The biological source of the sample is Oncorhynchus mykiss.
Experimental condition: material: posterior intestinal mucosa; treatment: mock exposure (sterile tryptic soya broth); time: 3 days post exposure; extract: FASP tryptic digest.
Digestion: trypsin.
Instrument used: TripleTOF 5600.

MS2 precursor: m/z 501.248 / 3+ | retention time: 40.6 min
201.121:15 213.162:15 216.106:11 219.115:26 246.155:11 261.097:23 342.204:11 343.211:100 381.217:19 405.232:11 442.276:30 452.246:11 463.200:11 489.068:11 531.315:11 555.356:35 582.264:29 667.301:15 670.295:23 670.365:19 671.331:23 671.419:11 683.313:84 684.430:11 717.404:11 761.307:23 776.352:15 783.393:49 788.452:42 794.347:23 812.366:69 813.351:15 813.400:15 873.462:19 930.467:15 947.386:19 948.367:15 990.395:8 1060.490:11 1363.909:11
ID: WKDSDEADLVPAR
Confidence in the match: 0.90
Molecular formula: C65H100N18O23
Monoisotopic mass: 1500.7209 Da
Matched intensity: 24%
Backbone bonds with an ion: 5 of 12
Matched peaks: 246.155 = y2, 343.211 = y3, 442.276 = y4, 555.356 = y5, 761.307 = b6, 947.386 = b8